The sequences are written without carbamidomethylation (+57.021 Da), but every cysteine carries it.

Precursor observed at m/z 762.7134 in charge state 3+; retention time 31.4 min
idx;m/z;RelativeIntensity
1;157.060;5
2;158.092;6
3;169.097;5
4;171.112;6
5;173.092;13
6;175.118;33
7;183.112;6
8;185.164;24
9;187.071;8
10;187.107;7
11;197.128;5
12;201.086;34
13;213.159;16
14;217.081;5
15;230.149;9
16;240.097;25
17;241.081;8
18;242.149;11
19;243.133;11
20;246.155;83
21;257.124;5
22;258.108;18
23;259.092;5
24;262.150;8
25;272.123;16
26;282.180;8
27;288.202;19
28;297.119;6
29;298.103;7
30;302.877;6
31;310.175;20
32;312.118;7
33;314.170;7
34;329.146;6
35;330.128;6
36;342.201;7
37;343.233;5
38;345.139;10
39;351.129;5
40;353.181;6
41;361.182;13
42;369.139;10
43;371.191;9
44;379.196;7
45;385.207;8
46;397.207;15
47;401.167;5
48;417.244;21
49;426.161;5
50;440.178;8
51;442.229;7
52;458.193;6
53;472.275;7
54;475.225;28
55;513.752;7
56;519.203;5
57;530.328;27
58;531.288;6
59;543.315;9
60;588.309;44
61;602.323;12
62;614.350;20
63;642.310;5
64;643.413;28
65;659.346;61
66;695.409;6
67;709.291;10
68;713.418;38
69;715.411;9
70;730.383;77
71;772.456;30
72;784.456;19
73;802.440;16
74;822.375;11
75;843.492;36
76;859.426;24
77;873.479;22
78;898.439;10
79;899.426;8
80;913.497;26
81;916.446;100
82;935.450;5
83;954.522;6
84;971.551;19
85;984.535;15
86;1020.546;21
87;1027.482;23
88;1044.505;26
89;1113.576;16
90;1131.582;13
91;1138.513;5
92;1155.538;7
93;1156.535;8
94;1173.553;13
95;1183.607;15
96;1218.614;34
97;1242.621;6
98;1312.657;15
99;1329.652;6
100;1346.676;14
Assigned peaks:
916.446 → y9
246.155 → y2
730.383 → y7
659.346 → y6
588.309 → y5
713.418 → b7
201.086 → EA internal
175.118 → y1
475.225 → y4
1044.505 → y10
913.497 → b9
859.426 → y8
1027.482 → y10-NH3
614.350 → b6
784.456 → b8
258.108 → Q(+0.98)Q internal
272.123 → EAA internal
1113.576 → b11
984.535 → b10
361.182 → y3
1173.553 → y11
173.092 → EA-CO internal
243.133 → LE internal
242.149 → AAV internal
898.439 → y9-H2O
230.149 → b2
543.315 → b5
371.191 → EAAV internal
241.081 → EQ(+0.98)-H2O internal
385.207 → LEAA internal
1156.535 → y11-H2O+i
187.071 → GE internal
899.426 → y9-NH3
513.752 → y10-H2O²⁺
312.118 → EAE-H2O internal
472.275 → b4
1155.538 → y11-H2O
314.170 → LEA internal
158.092 → y1-NH3
1242.621 → b12
695.409 → b7-H2O
330.128 → EAE internal
171.112 → AV internal
329.146 → GEAA internal
259.092 → EQ(+0.98) internal
343.233 → b3
401.167 → AEAE internal
Possible sequences: {"TKLEAAVAEAEQ(+0.98)QGEAALNDAR": "95%"}
Mass error: +2.1 ppm
Matched intensity: 59%
Cleavages seen: 20 of 21
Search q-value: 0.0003
Neutral mass: 2285.118 Da
Order not fixed by the main ion series: T1-K2

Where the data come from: organism=Mus musculus. Conditions of this sample: treatment: anti-MCCA antibody pull-down. Protease: trypsin. Setup: Q Exactive, HCD.